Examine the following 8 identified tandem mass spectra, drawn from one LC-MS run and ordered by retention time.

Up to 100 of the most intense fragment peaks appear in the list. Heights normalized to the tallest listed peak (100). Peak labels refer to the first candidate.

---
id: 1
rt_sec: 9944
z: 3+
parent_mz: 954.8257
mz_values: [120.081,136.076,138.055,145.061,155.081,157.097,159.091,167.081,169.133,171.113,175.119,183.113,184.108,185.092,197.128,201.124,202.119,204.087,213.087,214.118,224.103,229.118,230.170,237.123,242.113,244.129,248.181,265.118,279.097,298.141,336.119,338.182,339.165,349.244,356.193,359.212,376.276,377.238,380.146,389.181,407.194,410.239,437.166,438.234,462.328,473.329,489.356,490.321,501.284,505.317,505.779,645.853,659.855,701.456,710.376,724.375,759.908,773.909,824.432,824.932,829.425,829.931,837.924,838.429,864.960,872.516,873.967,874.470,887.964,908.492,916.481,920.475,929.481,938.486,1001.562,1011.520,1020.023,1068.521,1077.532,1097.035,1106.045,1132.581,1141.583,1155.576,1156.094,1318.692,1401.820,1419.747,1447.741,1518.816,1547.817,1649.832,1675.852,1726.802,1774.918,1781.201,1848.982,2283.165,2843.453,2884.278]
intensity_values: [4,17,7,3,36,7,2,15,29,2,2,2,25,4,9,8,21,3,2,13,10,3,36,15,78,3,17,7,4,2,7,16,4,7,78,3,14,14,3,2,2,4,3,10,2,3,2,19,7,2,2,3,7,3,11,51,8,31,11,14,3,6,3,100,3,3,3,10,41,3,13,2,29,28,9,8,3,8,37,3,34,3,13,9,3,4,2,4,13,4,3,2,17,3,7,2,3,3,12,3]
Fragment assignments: b1 at 377.24, b2 at 490.32, b5 at 872.52, b6 at 1001.56, b6++ at 501.28, b9 at 1318.69, b9++ at 659.86, b10 at 1447.74, b10++ at 724.38, b11++ at 773.91, b12 at 1675.85, b12++ at 838.43, b13 at 1774.92, b13++ at 887.96, b14++ at 938.49, b15++ at 1020.02, b16++ at 1077.53, b17++ at 1106.05, b18++ at 1155.58, y2-H2O at 185.09, y3-H2O at 242.11, y4-H2O at 339.17, y5-H2O at 438.23, b12-H2O++ at 829.43, b14-H2O++ at 929.48, b16-H2O++ at 1068.52, b17-H2O++ at 1097.04, a1 at 349.24, a2 at 462.33, a10 at 1419.75, int GS at 145.06, int GP at 155.08, int GV at 157.10, int VP-CO at 169.13, int VT-H2O at 183.11, int VP at 197.13, int VT at 201.12, int EV at 229.12, int TY-CO at 237.12, int TY at 265.12, int YD at 279.10, int YDG at 336.12, int TYD at 380.15, int TYDG at 437.17, imm(F) at 120.08, imm(Y) at 136.08, tag ion at 230.17, b12-H2O++ isotope at 829.93
Plausible peptides: {"[TMT6plex]-FLPREEGPYEVEVTYDGVPVPGSP": "highly likely"}
PTMs: a TMT 6/10/11-plex tag on the N-terminus
Chemical formula: C129[13C]4H197N28[15N]O41
Calculated mass: 2861.4326 Da
Mass error: +7.9 ppm
Cleavages seen: 14 of 23
Taxon: Homo sapiens
Peptide ends: one end was not made by the enzyme

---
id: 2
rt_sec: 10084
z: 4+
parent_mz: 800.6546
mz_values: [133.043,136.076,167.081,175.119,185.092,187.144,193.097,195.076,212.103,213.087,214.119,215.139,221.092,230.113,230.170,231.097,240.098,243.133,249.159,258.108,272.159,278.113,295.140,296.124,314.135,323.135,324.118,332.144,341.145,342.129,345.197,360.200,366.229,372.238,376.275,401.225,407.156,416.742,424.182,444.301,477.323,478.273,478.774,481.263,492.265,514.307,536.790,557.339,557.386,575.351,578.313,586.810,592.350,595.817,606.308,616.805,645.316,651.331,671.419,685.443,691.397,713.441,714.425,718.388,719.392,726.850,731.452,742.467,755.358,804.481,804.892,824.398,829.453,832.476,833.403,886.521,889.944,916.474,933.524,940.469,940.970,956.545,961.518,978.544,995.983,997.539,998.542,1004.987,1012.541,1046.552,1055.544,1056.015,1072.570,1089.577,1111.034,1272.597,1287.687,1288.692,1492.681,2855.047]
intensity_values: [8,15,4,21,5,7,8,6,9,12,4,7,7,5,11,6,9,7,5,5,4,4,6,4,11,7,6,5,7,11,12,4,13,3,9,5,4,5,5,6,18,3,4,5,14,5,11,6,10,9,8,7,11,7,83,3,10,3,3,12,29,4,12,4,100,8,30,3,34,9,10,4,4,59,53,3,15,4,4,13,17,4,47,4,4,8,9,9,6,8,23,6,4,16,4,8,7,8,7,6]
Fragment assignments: y1 at 175.12, y6 at 731.45, y6++ at 366.23, y9 at 1072.57, y9++ at 536.79, y10++ at 616.81, y11++ at 645.32, y12++ at 726.85, y13++ at 755.36, y14++ at 804.89, y15++ at 833.40, y16++ at 889.94, y17++ at 940.47, y18++ at 1004.99, b1 at 345.20, b2 at 492.27, b3 at 606.31, b4 at 719.39, b5 at 832.48, b6 at 961.52, b7 at 1089.58, y3-NH3 at 401.23, y4-NH3 at 514.31, y6-H2O at 713.44, y6-NH3 at 714.43, y7-NH3 at 829.45, y9-NH3 at 1055.54, y11-NH3 at 1272.60, y13-NH3 at 1492.68, y15-H2O++ at 824.40, y18-H2O++ at 995.98, y20-NH3++ at 1111.03, a3 at 578.31, a4 at 691.40, a5 at 804.48, a6 at 933.52, int TL-CO at 187.14, int GY-CO at 193.10, int QT-H2O at 212.10, int TE-H2O at 213.09, int GVG at 214.12, int TL at 215.14, int GY at 221.09, int QT at 230.11, int TE at 231.10, int EQ-H2O at 240.10, int LE at 243.13, int EQ at 258.11, int TLG at 272.16, int GYG at 278.11, int TET-H2O at 314.14, int PED-H2O at 324.12, int TET at 332.14, int PED at 342.13, imm(C(cam)) at 133.04, imm(Y) at 136.08, tag ion at 230.17, y17++ isotope at 940.97
Plausible peptides: {"[TMT6plex]-DFNLLEQTETLGVGYGC[Carbamidomethyl]PEDSLISRR via the M+1 peak": "almost certain"}
PTMs: a TMT 6/10/11-plex tag on the N-terminus and carbamidomethylation on C17
Chemical formula: C135[13C]4H221N36[15N]O47S
Calculated mass: 3197.5866 Da
Cleavages seen: 19 of 25
Taxon: Homo sapiens

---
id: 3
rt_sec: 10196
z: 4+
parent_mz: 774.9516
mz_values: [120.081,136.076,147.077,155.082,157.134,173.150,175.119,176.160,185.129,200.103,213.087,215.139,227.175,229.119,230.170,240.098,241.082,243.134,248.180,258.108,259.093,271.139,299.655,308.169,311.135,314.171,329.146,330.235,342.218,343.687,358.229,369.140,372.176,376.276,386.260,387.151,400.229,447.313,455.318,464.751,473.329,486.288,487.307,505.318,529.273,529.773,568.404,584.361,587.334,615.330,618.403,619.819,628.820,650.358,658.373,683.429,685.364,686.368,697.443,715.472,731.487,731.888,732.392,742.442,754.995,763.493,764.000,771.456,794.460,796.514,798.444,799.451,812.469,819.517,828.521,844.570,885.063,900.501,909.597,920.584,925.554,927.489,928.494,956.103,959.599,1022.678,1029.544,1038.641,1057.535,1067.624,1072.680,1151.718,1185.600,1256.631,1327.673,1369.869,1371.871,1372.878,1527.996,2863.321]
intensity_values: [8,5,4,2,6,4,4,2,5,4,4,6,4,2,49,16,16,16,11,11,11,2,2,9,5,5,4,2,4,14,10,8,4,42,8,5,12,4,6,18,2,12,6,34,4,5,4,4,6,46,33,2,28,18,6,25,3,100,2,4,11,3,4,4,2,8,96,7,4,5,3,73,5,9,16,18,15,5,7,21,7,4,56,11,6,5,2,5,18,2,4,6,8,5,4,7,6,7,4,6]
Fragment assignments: y1 at 376.28, y2 at 505.32, y3 at 618.40, y4 at 731.49, y5 at 844.57, y6 at 959.60, y7 at 1072.68, y8++ at 715.47, y9++ at 764.00, y10++ at 828.52, y11++ at 885.06, y12++ at 920.58, y13++ at 956.10, b1 at 358.23, b2 at 486.29, b3 at 615.33, b4 at 686.37, b5 at 799.45, b6 at 928.49, b7 at 1057.54, b8 at 1185.60, b9 at 1256.63, b10 at 1327.67, y2-H2O at 487.31, y9-H2O++ at 755.00, y10-H2O++ at 819.52, a1 at 330.24, a3 at 587.33, a4 at 658.37, a5 at 771.46, a6 at 900.50, a7 at 1029.54, int AL-CO at 157.13, int AL at 185.13, int QA at 200.10, int LE-CO at 215.14, int LL at 227.18, int LD at 229.12, int QE-H2O at 240.10, int EE-H2O at 241.08, int LE at 243.13, int QE at 258.11, int EE at 259.09, int QAA at 271.14, int QEA-H2O at 311.14, int EAL at 314.17, int QEA at 329.15, int EEQ-H2O at 369.14, int LEE at 372.18, int EEQ at 387.15, int PK[TMT6plex] at 455.32, int PK[TMT6plex]L at 568.40, int EPK[TMT6plex] at 584.36, int PK[TMT6plex]LD at 683.43, int LEPK[TMT6plex] at 697.44, int PK[TMT6plex]LDL at 796.51, int PK[TMT6plex]LDLL at 909.60, tag ion at 230.17
Plausible peptides: {"[TMT6plex]-QQEALEEQAALEPK[TMT6plex]LDLLLEK[TMT6plex] via the M+1 peak": "almost certain"}
PTMs: a TMT 6/10/11-plex tag on the N-terminus, a TMT 6/10/11-plex tag on K14 and a TMT 6/10/11-plex tag on K21
Chemical formula: C130[13C]12H238N29[15N]3O43
Calculated mass: 3094.7734 Da
Cleavages seen: 20 of 20
Taxon: Homo sapiens

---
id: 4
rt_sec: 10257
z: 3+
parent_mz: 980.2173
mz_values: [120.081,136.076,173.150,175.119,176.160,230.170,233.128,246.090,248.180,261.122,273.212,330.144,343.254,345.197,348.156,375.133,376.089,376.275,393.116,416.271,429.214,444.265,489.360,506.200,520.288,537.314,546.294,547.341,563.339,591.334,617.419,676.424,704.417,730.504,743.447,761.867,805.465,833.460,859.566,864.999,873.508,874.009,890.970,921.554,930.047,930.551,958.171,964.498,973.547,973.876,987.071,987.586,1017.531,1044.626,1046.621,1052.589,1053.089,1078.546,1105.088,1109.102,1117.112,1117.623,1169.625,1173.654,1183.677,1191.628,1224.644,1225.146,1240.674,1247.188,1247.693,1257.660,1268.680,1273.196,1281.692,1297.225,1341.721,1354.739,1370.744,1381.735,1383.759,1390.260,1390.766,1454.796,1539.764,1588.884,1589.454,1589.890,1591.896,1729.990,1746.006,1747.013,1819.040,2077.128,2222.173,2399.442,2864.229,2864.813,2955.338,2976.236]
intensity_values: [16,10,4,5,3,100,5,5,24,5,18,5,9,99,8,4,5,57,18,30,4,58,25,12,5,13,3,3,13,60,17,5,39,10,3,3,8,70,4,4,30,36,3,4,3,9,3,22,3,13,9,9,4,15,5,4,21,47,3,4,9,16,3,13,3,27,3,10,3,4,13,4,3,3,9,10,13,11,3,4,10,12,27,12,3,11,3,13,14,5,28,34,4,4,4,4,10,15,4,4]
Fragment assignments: y1 at 376.28, y2 at 489.36, y3 at 617.42, y4 at 730.50, y7 at 1044.63, y11++ at 743.45, y13 at 1746.01, y13++ at 873.51, y14++ at 930.05, y15++ at 987.07, y16++ at 1052.59, y17++ at 1117.11, y18++ at 1173.65, y19++ at 1247.19, b1 at 345.20, b2 at 444.27, b3 at 591.33, b4 at 704.42, b5 at 833.46, b6 at 964.50, b7 at 1078.55, b8 at 1191.63, b19++ at 1224.64, y13-NH3++ at 865.00, a2 at 416.27, a3 at 563.34, a4 at 676.42, a5 at 805.47, parent-H2O+++ at 973.55, parent-NH3+++ at 973.88, int PY-CO at 233.13, int MN at 246.09, int PY at 261.12, int PYS-H2O at 330.14, int PYS at 348.16, int EMN at 375.13, int PYSVV at 546.29, imm(F) at 120.08, imm(Y) at 136.08, tag ion at 230.17, y13++ isotope at 874.01, y14++ isotope at 930.55, y16++ isotope at 1053.09, y17++ isotope at 1117.62, b19++ isotope at 1225.15, y19++ isotope at 1247.69, y13 isotope at 1747.01
Plausible peptides: {"[TMT6plex]-DVFLEMNIPYSVVRGEQIQLK[TMT6plex] via the M+2 peak": "almost certain"}
PTMs: a TMT 6/10/11-plex tag on the N-terminus and a TMT 6/10/11-plex tag on K21
Chemical formula: C128[13C]8H220N30[15N]2O37S
Calculated mass: 2935.6247 Da
Cleavages seen: 14 of 20
Taxon: Homo sapiens

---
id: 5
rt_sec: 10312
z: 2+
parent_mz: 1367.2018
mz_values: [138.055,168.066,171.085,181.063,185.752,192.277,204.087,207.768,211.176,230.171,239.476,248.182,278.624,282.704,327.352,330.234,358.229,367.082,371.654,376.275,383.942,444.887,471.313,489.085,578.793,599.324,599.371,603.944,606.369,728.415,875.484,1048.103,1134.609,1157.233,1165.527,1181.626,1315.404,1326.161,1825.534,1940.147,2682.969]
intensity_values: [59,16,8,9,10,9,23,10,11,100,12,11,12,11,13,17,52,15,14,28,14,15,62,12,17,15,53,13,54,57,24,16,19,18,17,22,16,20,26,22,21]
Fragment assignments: y1 at 376.28, y3 at 606.37, b1 at 358.23, b2 at 471.31, b3 at 599.37, b4 at 728.42, b5 at 875.48, b8 at 1134.61, a1 at 330.23, tag ion at 230.17
Plausible peptides: {"[TMT6plex]-QLQEFSTAIEEYNC[Carbamidomethyl]ALTEK[TMT6plex] via the M+1 peak": "highly likely"}
PTMs: a TMT 6/10/11-plex tag on the N-terminus, carbamidomethylation on C14 and a TMT 6/10/11-plex tag on K19
Chemical formula: C114[13C]8H192N26[15N]2O40S
Calculated mass: 2731.3780 Da
Cleavages seen: 8 of 18
Taxon: Homo sapiens

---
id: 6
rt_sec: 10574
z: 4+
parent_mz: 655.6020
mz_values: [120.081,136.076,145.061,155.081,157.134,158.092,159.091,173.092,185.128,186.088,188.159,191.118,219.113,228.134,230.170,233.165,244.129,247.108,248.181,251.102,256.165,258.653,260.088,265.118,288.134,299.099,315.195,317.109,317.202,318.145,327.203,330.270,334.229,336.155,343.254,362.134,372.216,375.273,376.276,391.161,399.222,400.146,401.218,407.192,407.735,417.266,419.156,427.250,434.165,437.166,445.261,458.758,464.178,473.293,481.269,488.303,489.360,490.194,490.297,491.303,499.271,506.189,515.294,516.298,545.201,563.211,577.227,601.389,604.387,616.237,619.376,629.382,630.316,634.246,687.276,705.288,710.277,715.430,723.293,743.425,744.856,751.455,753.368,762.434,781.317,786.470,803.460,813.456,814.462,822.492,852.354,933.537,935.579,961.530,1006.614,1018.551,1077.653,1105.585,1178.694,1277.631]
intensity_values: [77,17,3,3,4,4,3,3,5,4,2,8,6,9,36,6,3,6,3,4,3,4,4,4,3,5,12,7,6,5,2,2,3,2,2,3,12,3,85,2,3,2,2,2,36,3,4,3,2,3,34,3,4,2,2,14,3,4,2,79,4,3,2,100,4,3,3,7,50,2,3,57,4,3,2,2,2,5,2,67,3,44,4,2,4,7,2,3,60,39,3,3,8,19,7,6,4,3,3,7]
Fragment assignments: y1 at 376.28, y2 at 491.30, y3 at 604.39, y4 at 751.46, y5 at 822.49, y6 at 935.58, y7 at 1006.61, y8 at 1077.65, y9 at 1178.69, b1 at 317.20, b2 at 445.26, b3 at 516.30, b4 at 629.38, b5 at 743.43, b6 at 814.46, b7 at 961.53, b8 at 1018.55, b9 at 1105.59, b11 at 1277.63, y2-H2O at 473.29, b2-H2O at 427.25, b3-NH3 at 499.27, a2 at 417.27, a3 at 488.30, a4 at 601.39, a5 at 715.43, a6 at 786.47, a7 at 933.54, int GS at 145.06, int TA-H2O at 155.08, int AL-CO at 157.13, int NA-CO at 158.09, int TA at 173.09, int AL at 185.13, int NA at 186.09, int AF-CO at 191.12, int AF at 219.11, int LN at 228.13, int TAA at 244.13, int YT-H2O at 247.11, int AAI at 256.17, int SGD at 260.09, int YT at 265.12, int GSGD at 317.11, int YTA-H2O at 318.15, int AAIA at 327.20, int YTA at 336.16, int YTAA at 407.19, int GDYT at 437.17, imm(F) at 120.08, imm(Y) at 136.08, tag ion at 230.17
Plausible peptides: {"[TMT6plex]-SQALNAFGSGDYTAAIAFLDK[TMT6plex] via the M+1 peak": "almost certain"}
PTMs: a TMT 6/10/11-plex tag on the N-terminus and a TMT 6/10/11-plex tag on K21
Chemical formula: C113[13C]8H186N26[15N]2O36
Calculated mass: 2617.3794 Da
Cleavages seen: 19 of 20
Taxon: Homo sapiens

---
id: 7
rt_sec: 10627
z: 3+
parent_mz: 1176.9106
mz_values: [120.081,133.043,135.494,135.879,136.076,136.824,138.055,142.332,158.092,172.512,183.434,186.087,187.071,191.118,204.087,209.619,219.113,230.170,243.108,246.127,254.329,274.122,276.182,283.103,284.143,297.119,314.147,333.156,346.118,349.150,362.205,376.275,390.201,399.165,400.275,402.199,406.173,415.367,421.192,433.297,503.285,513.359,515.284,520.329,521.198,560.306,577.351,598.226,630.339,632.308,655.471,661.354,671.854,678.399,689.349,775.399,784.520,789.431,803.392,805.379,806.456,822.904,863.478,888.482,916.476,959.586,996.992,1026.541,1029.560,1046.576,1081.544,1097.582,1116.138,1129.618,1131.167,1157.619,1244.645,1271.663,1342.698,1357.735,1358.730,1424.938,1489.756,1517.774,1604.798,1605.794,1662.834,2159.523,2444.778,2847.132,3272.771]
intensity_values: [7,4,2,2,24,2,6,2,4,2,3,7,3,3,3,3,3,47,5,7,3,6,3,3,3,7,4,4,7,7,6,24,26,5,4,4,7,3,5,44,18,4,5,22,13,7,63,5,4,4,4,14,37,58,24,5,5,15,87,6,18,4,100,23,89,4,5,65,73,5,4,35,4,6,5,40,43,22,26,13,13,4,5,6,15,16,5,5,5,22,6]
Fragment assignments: y1 at 376.28, y2 at 433.30, y3 at 520.33, y4 at 577.35, y5 at 678.40, y6 at 806.46, y7 at 863.48, y8 at 1026.54, y9 at 1097.58, y10 at 1244.65, y11 at 1357.74, y12 at 1517.77, b1 at 390.20, b2 at 503.29, b3 at 560.31, b4 at 689.35, b5 at 803.39, b6 at 916.48, b7 at 1029.56, b8 at 1157.62, b9 at 1271.66, b10 at 1342.70, b11 at 1489.76, b12 at 1604.80, y6-NH3 at 789.43, a1 at 362.21, a4 at 661.35, a5 at 775.40, a6 at 888.48, a8 at 1129.62, int NA-CO at 158.09, int NA at 186.09, int GE at 187.07, int AF-CO at 191.12, int AF at 219.11, int QN at 243.11, int C[Carbamidomethyl]I-CO at 246.13, int C[Carbamidomethyl]I at 274.12, int QNA at 314.15, int NAF at 333.16, int NAC[Carbamidomethyl] at 346.12, int YNA at 349.15, int GYNA at 406.17, int C[Carbamidomethyl]IF at 421.19, imm(F) at 120.08, imm(C(cam)) at 133.04, imm(Y) at 136.08, tag ion at 230.17, y11 isotope at 1358.73, b12 isotope at 1605.79
Plausible peptides: {"[TMT6plex]-C[Carbamidomethyl]LGENILQNAFDGYNAC[Carbamidomethyl]IFAYGQTGSGK[TMT6plex] via the M+2 peak": "highly likely"}
PTMs: a TMT 6/10/11-plex tag on the N-terminus, carbamidomethylation on C1, carbamidomethylation on C17 and a TMT 6/10/11-plex tag on K28
Chemical formula: C149[13C]8H238N38[15N]2O48S2
Calculated mass: 3525.7063 Da
Cleavages seen: 24 of 27
Taxon: Homo sapiens

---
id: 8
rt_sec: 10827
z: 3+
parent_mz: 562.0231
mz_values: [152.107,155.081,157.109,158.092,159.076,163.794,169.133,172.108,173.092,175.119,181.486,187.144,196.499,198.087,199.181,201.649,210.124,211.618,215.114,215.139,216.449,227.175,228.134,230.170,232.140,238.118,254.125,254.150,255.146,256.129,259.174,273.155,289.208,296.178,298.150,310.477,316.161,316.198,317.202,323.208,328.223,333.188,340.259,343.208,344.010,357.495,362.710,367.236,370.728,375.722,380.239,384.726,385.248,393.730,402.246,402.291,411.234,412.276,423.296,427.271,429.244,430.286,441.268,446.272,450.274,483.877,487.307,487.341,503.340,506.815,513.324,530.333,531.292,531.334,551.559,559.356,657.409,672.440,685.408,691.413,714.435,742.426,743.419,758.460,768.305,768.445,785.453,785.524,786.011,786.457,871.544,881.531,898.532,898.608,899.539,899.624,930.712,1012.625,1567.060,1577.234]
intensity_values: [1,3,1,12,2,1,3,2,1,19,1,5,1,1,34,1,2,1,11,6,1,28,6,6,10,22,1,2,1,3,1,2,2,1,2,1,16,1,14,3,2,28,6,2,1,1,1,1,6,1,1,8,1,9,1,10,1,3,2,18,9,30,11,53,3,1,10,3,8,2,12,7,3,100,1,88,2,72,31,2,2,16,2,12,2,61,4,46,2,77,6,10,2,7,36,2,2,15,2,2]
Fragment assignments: y1 at 175.12, y2 at 232.14, y3 at 333.19, y4 at 446.27, y5 at 559.36, y6 at 672.44, y7 at 785.52, y8 at 898.61, y11+++ at 385.25, b1 at 317.20, b2 at 430.29, b3 at 531.33, b5 at 685.41, b6 at 786.46, b7 at 899.54, b8 at 1012.63, y1-H2O at 157.11, y1-NH3 at 158.09, y2-NH3 at 215.11, y3-NH3 at 316.16, y4-NH3 at 429.24, b2-H2O at 412.28, b3-H2O at 513.32, b6-H2O at 768.45, b7-H2O at 881.53, a1 at 289.21, a2 at 402.29, a3 at 503.34, a5 at 657.41, a6 at 758.46, a7 at 871.54, int PG at 155.08, int GT at 159.08, int IT-CO at 187.14, int IL-CO at 199.18, int IT at 215.14, int IL at 227.18, int TPG-H2O at 238.12, int TPG at 256.13, int TIL at 328.22, int ILI at 340.26, tag ion at 230.17
Plausible peptides: {"[TMT6plex]-SITPGTILIILTGR": "almost certain"}
PTMs: a TMT 6/10/11-plex tag on the N-terminus
Chemical formula: C74[13C]4H139N18[15N]O21
Calculated mass: 1683.0497 Da
Mass error: -1.3 ppm
Cleavages seen: 12 of 13
Taxon: Homo sapiens
Peptide ends: one end was not made by the enzyme

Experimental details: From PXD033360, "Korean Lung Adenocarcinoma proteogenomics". Sample origin: Homo sapiens. Recorded for this sample: material: lung tissue; clinical group: never-smoker lung adenocarcinoma without EGFR or ALK alteration; extract: tryptic peptides, high-pH reversed-phase fraction, global proteome; fraction: 11. The proteins had been digested by trypsin. MS instrument: Q Exactive | fragmentation: HCD.